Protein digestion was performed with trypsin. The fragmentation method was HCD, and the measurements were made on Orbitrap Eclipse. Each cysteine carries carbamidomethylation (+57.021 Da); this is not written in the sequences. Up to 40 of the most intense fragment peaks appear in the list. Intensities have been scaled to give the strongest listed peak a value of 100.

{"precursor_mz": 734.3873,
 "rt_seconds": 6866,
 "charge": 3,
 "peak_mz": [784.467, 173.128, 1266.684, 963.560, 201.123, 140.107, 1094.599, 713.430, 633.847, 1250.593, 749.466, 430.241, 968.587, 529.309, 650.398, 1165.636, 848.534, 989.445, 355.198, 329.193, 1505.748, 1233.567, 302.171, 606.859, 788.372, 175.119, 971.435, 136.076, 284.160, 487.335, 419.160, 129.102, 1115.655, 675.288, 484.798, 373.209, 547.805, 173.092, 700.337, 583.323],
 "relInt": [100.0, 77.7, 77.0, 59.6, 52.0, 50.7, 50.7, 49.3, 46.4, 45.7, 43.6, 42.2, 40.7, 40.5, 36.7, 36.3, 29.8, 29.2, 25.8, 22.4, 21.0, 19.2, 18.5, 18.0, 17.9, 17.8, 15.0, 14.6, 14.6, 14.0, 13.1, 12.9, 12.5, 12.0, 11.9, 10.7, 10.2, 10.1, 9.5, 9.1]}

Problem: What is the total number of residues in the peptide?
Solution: 20 amino acid residues.

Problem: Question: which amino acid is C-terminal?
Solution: It is arginine (R).

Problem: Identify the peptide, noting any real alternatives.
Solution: YGGPYHIGGSPFK[+56.0262]AK[+56.0262]VTGPR (confidence 90%)

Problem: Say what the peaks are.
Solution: y(1) 175.12, y(3) 329.19, y(4) 430.24, y(5) 529.31, y(6) 713.43, y(7) 784.47, y(8) 968.59, y(8)++ 484.80, y(9) 1115.66, y(10)++ 606.86, b(6) 675.29, b(7) 788.37, b(10) 989.45, b(12) 1233.57, b(10)-H2O 971.44, b(13)-H2O++ 700.34, internal VTGP 355.20, immonium Y 136.08

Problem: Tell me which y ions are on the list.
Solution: y1, y3, y4, y5, y6, y7, y8, y9 and y10.

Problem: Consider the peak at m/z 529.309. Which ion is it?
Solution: Assignment for m/z 529.309: y(5), i.e. the last 5 residues (VTGPR), charge 1+.

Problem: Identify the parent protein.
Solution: Filamin-A (FLNA, P21333, Homo sapiens), residues 2501 to 2520.

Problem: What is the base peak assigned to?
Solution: m/z 784.467 represents y(7), namely the last 7 residues (AKVTGPR), charge 1+.